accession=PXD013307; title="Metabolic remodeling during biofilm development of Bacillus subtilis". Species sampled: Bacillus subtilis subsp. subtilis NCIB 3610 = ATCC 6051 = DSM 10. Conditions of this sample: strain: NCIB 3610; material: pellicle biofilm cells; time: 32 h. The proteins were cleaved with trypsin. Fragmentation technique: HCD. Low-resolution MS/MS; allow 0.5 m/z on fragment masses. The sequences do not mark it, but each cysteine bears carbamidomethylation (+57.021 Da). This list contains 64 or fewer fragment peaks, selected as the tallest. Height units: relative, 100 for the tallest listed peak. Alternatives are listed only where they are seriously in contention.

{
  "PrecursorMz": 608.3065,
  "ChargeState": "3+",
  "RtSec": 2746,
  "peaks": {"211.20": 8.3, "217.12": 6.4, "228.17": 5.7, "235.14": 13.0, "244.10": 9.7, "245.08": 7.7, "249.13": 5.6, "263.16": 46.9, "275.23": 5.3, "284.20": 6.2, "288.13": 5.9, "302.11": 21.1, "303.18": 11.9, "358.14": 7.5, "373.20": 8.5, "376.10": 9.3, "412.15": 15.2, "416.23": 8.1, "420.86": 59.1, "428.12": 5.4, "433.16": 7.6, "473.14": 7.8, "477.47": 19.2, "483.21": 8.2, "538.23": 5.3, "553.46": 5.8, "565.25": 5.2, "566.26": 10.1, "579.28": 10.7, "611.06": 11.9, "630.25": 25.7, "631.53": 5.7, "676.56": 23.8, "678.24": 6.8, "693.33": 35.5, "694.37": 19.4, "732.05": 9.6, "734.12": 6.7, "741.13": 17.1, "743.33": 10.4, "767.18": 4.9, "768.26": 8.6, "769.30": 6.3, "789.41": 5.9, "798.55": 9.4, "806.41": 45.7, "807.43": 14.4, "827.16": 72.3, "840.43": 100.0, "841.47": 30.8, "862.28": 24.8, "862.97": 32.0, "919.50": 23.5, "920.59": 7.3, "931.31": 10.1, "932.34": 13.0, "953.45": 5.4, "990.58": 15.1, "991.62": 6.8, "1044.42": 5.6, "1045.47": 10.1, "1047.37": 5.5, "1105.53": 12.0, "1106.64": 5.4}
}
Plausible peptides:
1. VAGDEMDDAIINYIRK 99%
Molecular formula: C78H127N21O27S; Precursor mass error: +2.5 ppm; Protein: Cell shape-determining protein MreB (mreB, Q01465); Residues: 182-197; Taxon: Bacillus subtilis; Order not shown by the fragments: R15-K16
Assigned peaks:
827.16 y14²⁺
806.41 y6
693.33 y5
862.28 y15²⁺
676.56 y11²⁺
919.50 y7
694.37 y5 M+1
741.13 y12²⁺
990.58 y8
807.43 y6 M+1
1105.53 y9
303.18 y2
611.06 y10²⁺
579.28 y4
798.55 y13²⁺
416.23 y3
920.59 y7 M+1
991.62 y8 M+1
553.46 y9²⁺
228.17 b3
1106.64 y9 M+1